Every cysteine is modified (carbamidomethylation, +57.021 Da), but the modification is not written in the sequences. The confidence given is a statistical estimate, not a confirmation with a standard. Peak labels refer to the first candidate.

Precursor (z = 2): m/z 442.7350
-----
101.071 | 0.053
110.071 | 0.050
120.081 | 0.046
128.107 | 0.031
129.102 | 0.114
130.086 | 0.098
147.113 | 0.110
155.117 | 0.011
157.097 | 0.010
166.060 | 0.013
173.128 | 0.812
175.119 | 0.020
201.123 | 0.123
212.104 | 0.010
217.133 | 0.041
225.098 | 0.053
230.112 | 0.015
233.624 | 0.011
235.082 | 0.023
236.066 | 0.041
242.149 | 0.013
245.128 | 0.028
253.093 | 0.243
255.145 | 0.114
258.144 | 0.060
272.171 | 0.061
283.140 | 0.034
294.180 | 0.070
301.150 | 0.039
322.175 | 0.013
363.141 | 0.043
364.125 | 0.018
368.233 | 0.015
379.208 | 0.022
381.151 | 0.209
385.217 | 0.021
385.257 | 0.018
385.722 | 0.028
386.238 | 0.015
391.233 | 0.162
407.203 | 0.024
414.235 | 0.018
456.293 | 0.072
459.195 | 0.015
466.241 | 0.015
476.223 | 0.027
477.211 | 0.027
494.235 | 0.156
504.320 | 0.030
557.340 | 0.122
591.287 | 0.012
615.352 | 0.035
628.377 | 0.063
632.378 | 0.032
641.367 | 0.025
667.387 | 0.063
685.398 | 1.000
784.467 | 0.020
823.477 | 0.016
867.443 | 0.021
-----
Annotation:
147.113: y1
294.180: y2
391.233: y3
504.320: y4
632.378: y5
385.217: y6++
253.093: b2
381.151: b3
494.235: b4
591.287: b5
129.102: y1-H2O
130.086: y1-NH3
615.352: y5-NH3
235.082: b2-H2O
363.141: b3-H2O
364.125: b3-NH3
476.223: b4-H2O
477.211: b4-NH3
225.098: a2
466.241: a4
379.208: HQL internal
101.071: imm(Q)
110.071: imm(H)
120.081: imm(F)
Interpretation: DHQLPFK (high, 99%)
Molecular formula: C41H61N11O11; Calculated mass: 883.4552 Da; Intensity explained: 36%; Bond coverage: 6 of 6; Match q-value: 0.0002; Neutral mass: 883.455 Da

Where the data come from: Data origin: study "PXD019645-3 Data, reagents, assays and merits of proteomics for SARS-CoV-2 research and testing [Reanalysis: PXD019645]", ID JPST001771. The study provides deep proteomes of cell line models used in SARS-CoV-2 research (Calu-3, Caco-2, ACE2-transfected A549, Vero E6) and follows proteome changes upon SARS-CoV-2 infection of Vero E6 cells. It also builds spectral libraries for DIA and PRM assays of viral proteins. Proteolysis was carried out with trypsin. Data acquired on Orbitrap Fusion Lumos.